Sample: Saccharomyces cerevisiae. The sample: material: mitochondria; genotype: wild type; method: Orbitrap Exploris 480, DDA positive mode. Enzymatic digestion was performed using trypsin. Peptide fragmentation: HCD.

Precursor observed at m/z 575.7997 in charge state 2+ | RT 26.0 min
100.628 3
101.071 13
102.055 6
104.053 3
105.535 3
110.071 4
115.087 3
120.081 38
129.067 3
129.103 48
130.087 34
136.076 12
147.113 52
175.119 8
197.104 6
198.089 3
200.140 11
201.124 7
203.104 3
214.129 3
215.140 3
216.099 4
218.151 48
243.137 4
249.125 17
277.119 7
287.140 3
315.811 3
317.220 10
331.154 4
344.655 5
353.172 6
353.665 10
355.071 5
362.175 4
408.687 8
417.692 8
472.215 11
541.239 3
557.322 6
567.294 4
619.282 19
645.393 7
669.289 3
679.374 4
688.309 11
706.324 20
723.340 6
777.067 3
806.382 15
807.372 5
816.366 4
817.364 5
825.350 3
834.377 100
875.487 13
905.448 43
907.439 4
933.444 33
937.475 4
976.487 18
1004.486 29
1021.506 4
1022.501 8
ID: GREEFSQVAK (99%)
Modified residues: none
Molecular formula: C49H79N15O17
Calculated monoisotopic mass: 1149.5778 Da
Error: +6.1 ppm
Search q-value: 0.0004
Protein's organism: Saccharomyces cerevisiae
Cleavage: one end was not made by the enzyme
Order taken from the database: G1-R2
Peak annotations:
m/z 147.11: y1
m/z 218.15: y2
m/z 317.22: y3
m/z 679.37: y6
m/z 937.48: y8
m/z 214.13: b2
m/z 472.22: b4
m/z 619.28: b5
m/z 706.32: b6
m/z 353.67: b6^2
m/z 834.38: b7
m/z 417.69: b7^2
m/z 933.44: b8
m/z 1004.49: b9
m/z 129.10: y1-18
m/z 130.09: y1-17
m/z 200.14: y2-18
m/z 201.12: y2-17
m/z 197.10: b2-17
m/z 688.31: b6-18
m/z 344.66: b6-18^2
m/z 816.37: b7-18
m/z 817.36: b7-17
m/z 408.69: b7-18^2
m/z 806.38: a7
m/z 905.45: a8
m/z 976.49: a9
m/z 567.29: parent-17^2
m/z 198.09: internal SQ-18
m/z 216.10: internal SQ
m/z 249.13: internal EF-28
m/z 277.12: internal EF
m/z 101.07: imm(Q)
m/z 102.06: imm(E)
m/z 120.08: imm(F)